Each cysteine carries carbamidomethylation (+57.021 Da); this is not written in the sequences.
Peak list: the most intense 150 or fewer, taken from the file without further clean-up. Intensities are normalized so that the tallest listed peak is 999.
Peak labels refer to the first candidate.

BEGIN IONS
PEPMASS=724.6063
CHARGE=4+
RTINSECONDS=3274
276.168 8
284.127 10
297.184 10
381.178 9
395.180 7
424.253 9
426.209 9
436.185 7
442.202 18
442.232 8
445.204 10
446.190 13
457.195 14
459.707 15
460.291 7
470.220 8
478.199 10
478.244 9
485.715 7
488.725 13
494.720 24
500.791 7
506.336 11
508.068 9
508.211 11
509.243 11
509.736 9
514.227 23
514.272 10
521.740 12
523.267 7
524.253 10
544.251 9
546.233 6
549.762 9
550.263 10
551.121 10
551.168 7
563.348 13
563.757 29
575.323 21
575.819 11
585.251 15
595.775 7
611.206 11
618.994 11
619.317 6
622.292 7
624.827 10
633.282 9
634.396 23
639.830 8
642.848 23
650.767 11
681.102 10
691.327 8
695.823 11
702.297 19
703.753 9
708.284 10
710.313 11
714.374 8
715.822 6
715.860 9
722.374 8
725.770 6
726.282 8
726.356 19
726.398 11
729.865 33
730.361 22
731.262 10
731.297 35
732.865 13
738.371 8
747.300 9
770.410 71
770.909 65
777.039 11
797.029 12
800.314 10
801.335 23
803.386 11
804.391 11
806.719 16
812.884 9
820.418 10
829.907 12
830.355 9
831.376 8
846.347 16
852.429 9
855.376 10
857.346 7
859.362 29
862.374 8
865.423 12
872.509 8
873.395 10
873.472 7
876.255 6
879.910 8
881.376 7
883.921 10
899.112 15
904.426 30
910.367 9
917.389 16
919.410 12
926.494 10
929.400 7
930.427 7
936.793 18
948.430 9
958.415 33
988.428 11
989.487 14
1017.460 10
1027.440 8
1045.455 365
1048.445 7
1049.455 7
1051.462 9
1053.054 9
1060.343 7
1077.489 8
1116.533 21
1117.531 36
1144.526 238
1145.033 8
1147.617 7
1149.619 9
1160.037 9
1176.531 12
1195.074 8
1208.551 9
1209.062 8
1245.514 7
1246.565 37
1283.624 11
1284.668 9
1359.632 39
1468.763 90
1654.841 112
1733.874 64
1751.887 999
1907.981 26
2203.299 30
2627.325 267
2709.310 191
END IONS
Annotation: 284.127 is internal-PDA | 381.178 is internal-PDAP | 446.190 is b5 | 485.715 is b10-H2O 2+ | 494.720 is b10 2+ | 500.791 is y9 2+ | 506.336 is y4 | 514.227 is b11-H2O 2+ | 563.348 is y5 | 563.757 is b12-H2O 2+ | 634.396 is y6 | 642.848 is y11 2+ | 722.374 is y21 3+ | 770.410 is y14 2+ | 770.909 is y14 2+ 13C | 846.347 is b8 | 872.509 is y8 | 917.389 is b9 | 936.793 is y27 3+ | 948.430 is b19 2+ | 988.428 is b10 | 1017.460 is a11 | 1027.440 is b11-H2O | 1045.455 is b11 | 1116.533 is a12 | 1144.526 is b12 | 1147.617 is y10 | 1284.668 is y11 | 1468.763 is y13 | 1654.841 is y15 | 1733.874 is y16-H2O | 1751.887 is y16 | 1907.981 is y18 | 2709.310 is y26
Shortlist:
1. SVSGDREDAAGVPDAPSHFQHTAGLVFK (99%)
Modified residues: none | Calculated monoisotopic mass: 2894.3947 Da | Precursor error: +0.5 ppm | Intensity explained: 61% | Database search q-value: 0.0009 | From protein: Cell envelope biogenesis protein OmpA (BKM63_04650, A0A1J7CPQ2) | Position in protein: 188-215 | Taxon: Flavobacterium johnsoniae | Measured neutral mass: 2894.396 Da | Cleavage: one end was not made by the enzyme

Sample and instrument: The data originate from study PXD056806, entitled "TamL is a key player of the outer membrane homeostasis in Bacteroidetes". organism=Flavobacterium johnsoniae. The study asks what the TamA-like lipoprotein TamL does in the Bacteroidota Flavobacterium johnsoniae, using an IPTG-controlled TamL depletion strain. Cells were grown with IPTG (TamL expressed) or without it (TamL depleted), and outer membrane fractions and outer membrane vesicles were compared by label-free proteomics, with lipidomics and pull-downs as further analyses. Experimental condition: medium: CYE medium. Cleavage enzyme: trypsin. MS used: timsTOF Pro.